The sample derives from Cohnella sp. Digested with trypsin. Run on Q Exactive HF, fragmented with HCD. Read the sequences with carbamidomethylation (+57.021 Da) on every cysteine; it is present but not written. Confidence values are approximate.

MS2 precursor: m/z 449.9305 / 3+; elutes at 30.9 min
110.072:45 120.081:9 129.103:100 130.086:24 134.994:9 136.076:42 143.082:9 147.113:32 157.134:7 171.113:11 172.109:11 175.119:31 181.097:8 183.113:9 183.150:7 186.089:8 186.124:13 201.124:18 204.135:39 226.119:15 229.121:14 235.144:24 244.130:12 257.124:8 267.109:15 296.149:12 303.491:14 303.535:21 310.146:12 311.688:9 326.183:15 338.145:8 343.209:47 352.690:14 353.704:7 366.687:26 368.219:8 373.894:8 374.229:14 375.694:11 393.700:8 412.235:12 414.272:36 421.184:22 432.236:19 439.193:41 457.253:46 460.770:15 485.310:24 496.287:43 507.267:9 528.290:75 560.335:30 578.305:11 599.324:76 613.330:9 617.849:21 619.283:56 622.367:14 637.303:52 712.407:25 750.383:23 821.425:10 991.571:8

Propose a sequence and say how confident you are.
LDKAGQIHAPIGK
Confidence: 0.99
Could also be: none found

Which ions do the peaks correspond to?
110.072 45 imm H
120.081 9 ?
129.103 100 y1-H2O
130.086 24 y1-NH3
134.994 9 ?
136.076 42 ?
143.082 9 ?
147.113 32 y1
157.134 7 ?
171.113 11 ?
172.109 11 ?
175.119 31 ?
181.097 8 ?
183.113 9 ?
183.150 7 ?
186.089 8 ?
186.124 13 y2-H2O
201.124 18 a2
204.135 39 y2
226.119 15 ?
229.121 14 b2
235.144 24 ?
244.130 12 ?
257.124 8 int(AGQ)
267.109 15 ?
296.149 12 ?
303.491 14 ?
303.535 21 ?
310.146 12 ?
311.688 9 y6^2
326.183 15 ?
338.145 8 ?
343.209 47 ?
352.690 14 ?
353.704 7 ?
366.687 26 ?
368.219 8 ?
373.894 8 y11^3
374.229 14 ?
375.694 11 ?
393.700 8 ?
412.235 12 y12^3
414.272 36 y4
421.184 22 ?
432.236 19 ?
439.193 41 ?
457.253 46 ?
460.770 15 y9^2
485.310 24 y5
496.287 43 y10^2
507.267 9 ?
528.290 75 ?
560.335 30 y11^2
578.305 11 ?
599.324 76 ?
613.330 9 b6
617.849 21 y12^2
619.283 56 ?
622.367 14 y6
637.303 52 ?
712.407 25 ?
750.383 23 ?
821.425 10 ?
991.571 8 y10